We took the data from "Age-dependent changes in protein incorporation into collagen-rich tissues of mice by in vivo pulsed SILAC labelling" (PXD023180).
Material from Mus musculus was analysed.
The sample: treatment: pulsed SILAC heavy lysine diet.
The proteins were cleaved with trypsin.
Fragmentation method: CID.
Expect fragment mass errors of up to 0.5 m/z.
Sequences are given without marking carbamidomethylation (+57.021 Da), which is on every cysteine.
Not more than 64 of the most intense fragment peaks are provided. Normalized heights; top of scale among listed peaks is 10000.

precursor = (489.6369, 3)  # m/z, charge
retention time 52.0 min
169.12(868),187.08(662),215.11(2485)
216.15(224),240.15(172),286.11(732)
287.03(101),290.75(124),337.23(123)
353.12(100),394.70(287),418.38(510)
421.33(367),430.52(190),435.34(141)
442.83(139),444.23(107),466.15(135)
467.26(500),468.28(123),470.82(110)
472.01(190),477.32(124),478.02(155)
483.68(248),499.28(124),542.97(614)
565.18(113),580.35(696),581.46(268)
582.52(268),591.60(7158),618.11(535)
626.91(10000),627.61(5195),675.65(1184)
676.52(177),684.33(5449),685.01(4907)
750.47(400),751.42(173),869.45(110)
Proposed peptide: VDAPSLK[Label:13C(6)]GLINLSK[Label:13C(6)]
Conf.: confident
Modified residues: a heavy SILAC label on K7 and a heavy SILAC label on K14 | Calculated mass: 1465.8907 Da | Error: -1.2 ppm | Cleavages seen: 7 of 13 | Protein match: Decorin (Dcn, P28654) | Location: 231-244 | Species: Mus musculus
Peak assignments: {"a2": 187.08, "b2": 215.11, "b3": 286.11, "y11³⁺": 394.70, "y12³⁺": 418.38, "y4": 467.26, "y4 isotope": 468.28, "p-H2O³⁺": 483.68, "y10²⁺": 542.97, "y5": 580.35, "y5 isotope": 581.46, "y11²⁺": 591.60, "y12-H2O²⁺": 618.11, "y12²⁺": 626.91, "y13-H2O²⁺": 675.65, "y13²⁺": 684.33, "y7": 750.47, "y7 isotope": 751.42}